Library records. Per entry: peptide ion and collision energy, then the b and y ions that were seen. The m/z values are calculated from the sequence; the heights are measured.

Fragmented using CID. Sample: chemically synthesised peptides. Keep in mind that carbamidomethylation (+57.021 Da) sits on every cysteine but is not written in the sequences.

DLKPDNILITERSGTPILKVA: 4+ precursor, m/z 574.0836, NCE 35
692.912  100 (y13++),
636.370  58 (y12++),
827.444  54 (b15++),
551.965  50 (b15+++),
455.256  45 (b8++),
796.420  42 (b7),
320.723  37 (y6++),
749.454  36 (y14++),
640.439  25 (y6),
683.336  24 (b6),
909.504  17 (b8),
511.798  16 (b9++),
562.322  15 (b10++),
499.971  13 (y14+++),
398.714  12 (b7++),
543.386  11 (y5),
702.404  9 (b19+++),
521.324  8 (y10++),
518.282  8 (b14+++),
585.846  7 (y11++),
357.213  7 (b3),
735.426  7 (b20+++),
659.705  7 (b18+++),
741.487  6 (y7),
462.277  6 (y13+++),
443.274  6 (y9++),
430.302  6 (y4),
776.920  5 (b14++),
704.893  5 (b12++),
798.508  5 (y8),
646.374  4 (y18+++),
229.118  4 (b2),
622.011  4 (b17+++),
470.265  3 (b12+++),
454.266  3 (b4),
748.409  3 (b13++),
499.275  3 (b13+++),
342.172  2 (b6++),
726.767  2 (y20+++),
371.247  2 (y7++),
317.218  2 (y3),
920.531  2 (y17++),
584.316  2 (b16+++),
805.996  2 (y15++),
424.582  1 (y12+++),
1022.588  1 (b9),
932.512  1 (b17++),
285.150  1 (b5++),
272.197  1 (y5++),
189.123  1 (y2),
989.054  1 (b18++),
885.540  1 (y9),
1102.636  1 (b20++),
179.110  1 (b3++),
1041.641  1 (y10),
569.293  1 (b5),
1252.678  1 (b11),
1170.684  1 (y11),
1089.646  1 (y20++)

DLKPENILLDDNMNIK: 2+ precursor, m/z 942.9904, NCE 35
1528.768  100 (y13),
885.477  71 (y15++),
828.935  32 (y14++),
1075.545  27 (y9),
849.377  20 (y7),
764.887  19 (y13++),
619.323  19 (y5),
734.350  18 (y6),
962.461  18 (y8),
1151.631  16 (b10),
1266.658  13 (b11),
1036.604  11 (b9),
810.436  11 (b7),
1302.672  10 (y11),
923.520  10 (b8),
869.938  9 (b15++),
1511.741  8 (b13),
1188.629  7 (y10),
583.309  4 (b5),
756.374  4 (b13++),
1738.868  3 (b15),
813.396  3 (b14++),
697.352  3 (b6),
1625.784  3 (b14),
357.213  2 (b3),
1431.715  2 (y12),
374.240  2 (y3),
454.266  2 (b4),
716.361  2 (y12++),
505.280  1 (y4),
1380.701  1 (b12),
538.276  1 (y9++),
576.319  1 (b10++),
481.734  1 (y8++),
462.263  1 (b8++),
518.805  1 (b9++),
1656.863  1 (y14)

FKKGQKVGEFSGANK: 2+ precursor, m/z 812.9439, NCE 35
675.362  100 (y13++),
739.891  69 (b14++),
717.441  34 (b6),
1221.622  22 (y12),
1036.542  21 (y10),
908.447  21 (y9),
1364.732  17 (b13),
647.351  15 (b12++),
623.315  13 (y6),
682.870  12 (b13++),
276.171  9 (b2),
1002.573  9 (b9),
476.246  8 (y5),
816.509  6 (b7),
873.531  5 (b8),
461.287  5 (b4),
404.266  5 (b3),
589.346  5 (b5),
1149.641  4 (b10),
1349.717  4 (y13),
575.324  3 (b10++)

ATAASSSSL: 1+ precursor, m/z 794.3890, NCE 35
551.267  100 (y6),
622.304  79 (y7),
663.294  45 (b8),
480.230  35 (y5),
489.230  34 (b6),
576.262  33 (b7),
402.198  20 (b5),
306.166  5 (y3),
315.166  4 (b4),
723.352  4 (y8),
393.198  4 (y4),
244.129  1 (b3)